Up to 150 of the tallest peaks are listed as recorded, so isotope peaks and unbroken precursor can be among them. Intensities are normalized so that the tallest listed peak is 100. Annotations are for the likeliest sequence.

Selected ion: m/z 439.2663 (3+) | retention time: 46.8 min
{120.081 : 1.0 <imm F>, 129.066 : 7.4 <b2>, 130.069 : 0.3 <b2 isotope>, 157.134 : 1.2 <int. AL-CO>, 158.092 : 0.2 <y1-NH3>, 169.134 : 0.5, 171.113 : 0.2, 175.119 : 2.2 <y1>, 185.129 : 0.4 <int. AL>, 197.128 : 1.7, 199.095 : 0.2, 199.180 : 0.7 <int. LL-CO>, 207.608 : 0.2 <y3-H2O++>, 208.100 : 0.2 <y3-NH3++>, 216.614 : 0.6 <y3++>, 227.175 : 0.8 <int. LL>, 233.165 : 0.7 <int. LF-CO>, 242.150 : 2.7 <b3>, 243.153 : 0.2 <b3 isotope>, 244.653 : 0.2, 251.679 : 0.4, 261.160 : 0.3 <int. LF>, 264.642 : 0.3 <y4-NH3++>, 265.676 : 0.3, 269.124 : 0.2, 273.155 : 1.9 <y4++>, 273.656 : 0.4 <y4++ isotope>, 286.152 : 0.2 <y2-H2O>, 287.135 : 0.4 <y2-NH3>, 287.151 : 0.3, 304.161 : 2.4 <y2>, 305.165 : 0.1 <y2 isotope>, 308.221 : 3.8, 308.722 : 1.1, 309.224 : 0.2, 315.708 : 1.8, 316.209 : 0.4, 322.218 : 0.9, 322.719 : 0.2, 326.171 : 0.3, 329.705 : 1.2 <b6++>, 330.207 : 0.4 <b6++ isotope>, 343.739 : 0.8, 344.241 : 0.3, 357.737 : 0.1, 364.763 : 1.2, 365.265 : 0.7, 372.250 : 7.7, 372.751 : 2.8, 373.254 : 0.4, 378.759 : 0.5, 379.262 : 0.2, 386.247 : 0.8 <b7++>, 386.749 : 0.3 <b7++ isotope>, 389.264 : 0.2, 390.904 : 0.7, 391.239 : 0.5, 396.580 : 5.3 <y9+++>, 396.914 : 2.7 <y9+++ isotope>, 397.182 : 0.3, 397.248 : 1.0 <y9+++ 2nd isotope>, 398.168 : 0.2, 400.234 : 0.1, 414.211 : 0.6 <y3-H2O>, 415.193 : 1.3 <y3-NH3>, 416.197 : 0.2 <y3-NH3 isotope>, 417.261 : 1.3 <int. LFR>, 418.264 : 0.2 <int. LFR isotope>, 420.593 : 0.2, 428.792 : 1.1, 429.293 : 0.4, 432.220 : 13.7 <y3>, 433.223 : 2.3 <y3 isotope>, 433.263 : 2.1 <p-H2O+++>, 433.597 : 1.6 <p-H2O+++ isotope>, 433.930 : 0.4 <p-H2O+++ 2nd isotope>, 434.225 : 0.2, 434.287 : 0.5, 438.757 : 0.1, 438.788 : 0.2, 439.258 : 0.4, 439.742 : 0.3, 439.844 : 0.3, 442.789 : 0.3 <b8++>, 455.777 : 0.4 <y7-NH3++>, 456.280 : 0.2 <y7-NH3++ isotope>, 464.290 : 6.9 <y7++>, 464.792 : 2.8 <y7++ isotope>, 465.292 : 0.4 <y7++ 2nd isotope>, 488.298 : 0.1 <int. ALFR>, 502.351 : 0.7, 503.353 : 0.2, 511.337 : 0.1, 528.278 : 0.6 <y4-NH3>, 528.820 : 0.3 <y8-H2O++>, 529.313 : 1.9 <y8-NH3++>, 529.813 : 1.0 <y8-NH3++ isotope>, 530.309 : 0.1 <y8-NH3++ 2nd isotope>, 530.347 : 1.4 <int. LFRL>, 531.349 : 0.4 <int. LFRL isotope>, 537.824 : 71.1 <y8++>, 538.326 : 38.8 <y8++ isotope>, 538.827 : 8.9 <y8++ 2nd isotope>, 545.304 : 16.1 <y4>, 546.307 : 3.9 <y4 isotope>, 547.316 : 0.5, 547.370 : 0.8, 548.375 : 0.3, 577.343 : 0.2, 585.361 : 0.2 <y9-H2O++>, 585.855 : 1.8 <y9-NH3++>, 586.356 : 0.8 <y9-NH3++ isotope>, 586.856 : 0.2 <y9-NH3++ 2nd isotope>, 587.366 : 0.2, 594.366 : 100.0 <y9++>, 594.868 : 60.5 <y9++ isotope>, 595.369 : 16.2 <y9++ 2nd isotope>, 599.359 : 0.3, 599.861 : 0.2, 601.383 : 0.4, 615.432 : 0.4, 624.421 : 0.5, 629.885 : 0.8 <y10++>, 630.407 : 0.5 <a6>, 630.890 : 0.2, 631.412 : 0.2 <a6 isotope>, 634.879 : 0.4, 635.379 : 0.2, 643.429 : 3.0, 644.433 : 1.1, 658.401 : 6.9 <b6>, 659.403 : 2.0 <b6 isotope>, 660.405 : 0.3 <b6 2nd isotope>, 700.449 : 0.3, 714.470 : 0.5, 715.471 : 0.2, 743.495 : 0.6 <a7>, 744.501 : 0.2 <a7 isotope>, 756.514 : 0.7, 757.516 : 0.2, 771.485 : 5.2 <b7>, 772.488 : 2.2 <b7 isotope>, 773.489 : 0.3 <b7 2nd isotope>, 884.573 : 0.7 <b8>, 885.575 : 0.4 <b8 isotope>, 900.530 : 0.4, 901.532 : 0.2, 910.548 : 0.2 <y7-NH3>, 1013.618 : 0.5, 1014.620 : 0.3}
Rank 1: GALFRLLLQER (99%)
Mods: none
Elemental formula: C60H102N18O15
Explained intensity: 90%
Residues the ladder does not order: R5-L6

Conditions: Recorded for this sample: run type: standard. Ions fragmented via HCD. These are synthetic peptides, not a digest.